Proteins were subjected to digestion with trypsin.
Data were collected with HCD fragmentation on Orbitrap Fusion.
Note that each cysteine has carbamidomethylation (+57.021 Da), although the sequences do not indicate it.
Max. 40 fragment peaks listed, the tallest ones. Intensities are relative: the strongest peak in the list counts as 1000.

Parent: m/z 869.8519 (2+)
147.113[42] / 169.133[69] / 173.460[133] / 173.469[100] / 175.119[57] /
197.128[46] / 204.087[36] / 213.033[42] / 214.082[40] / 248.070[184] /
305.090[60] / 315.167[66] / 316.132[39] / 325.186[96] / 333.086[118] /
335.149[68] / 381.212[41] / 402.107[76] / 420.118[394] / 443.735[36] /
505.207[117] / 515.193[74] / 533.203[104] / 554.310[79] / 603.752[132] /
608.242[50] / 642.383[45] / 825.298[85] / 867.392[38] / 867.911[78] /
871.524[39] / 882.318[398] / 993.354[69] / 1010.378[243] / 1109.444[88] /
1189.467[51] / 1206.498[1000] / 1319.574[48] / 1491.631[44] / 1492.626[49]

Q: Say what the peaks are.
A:
int(PV-CO) 169.133
y1 175.119
int(PV) 197.128
b2 248.070
b3 305.090
int(PVQ) 325.186
int(CGD) 333.086
y2 335.149
b4-H2O 402.107
b4 420.118
a5 505.207
b5-H2O 515.193
b5 533.203
y11 2+ 603.752
y5 608.242
y7 825.298
y8 882.318
y9-NH3 993.354
y9 1010.378
y10 1109.444
y11-NH3 1189.467
y11 1206.498
y12 1319.574
y14 1491.631
y14 isotope 1492.626

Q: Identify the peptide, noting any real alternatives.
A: SCGDLPVQGGCGSECR - high

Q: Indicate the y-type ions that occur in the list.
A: y1, y2, y5, y7, y8, y9, y10, y11, y12 and y14.

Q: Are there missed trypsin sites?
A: Zero missed sites.

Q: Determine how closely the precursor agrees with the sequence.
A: With a calculated m/z of 869.8507, the error comes to +1.4 ppm.